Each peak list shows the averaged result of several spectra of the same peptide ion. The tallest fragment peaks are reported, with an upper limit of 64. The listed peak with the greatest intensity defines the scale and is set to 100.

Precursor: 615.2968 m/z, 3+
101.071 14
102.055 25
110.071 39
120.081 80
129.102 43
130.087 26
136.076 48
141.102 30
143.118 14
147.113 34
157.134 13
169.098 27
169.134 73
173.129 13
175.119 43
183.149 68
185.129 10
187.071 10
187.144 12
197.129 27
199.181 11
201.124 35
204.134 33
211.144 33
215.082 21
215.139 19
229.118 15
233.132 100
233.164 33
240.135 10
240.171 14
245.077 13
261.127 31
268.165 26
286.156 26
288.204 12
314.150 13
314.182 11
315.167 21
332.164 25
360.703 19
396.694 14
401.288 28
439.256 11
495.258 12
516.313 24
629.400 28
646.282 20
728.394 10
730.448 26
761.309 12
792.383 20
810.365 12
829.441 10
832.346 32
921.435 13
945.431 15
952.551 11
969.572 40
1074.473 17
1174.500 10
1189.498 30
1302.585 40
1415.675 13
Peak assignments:
a2 233.13
Y immonium 136.08
y1-18 129.10
y11 1302.59
y1 147.11
y2 204.13
y7 832.35
b2 261.13
y10 1189.50
b2-64 197.13
y1-17 130.09
b3-64 268.17
E immonium 102.06
b3 332.16
y3-17 315.17
y14^2+ 792.38
y5 646.28
y9 1074.47
y8 945.43
Q immonium 101.07
b3-18 314.15
y12 1415.68
y6 761.31
y4 495.26
int(PILD) 439.26
y3-18 314.18
Suggested sequence: M(+15.99)IAPILDEIADEYQGK plus a sodium ion in place of a proton (+21.982 Da), site not determined (99%)
From protein: Thioredoxin 1 (trxA, P0AA25)
Taxon: Escherichia coli

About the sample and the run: Species of origin: Escherichia coli. Which fragmentation method? HCD.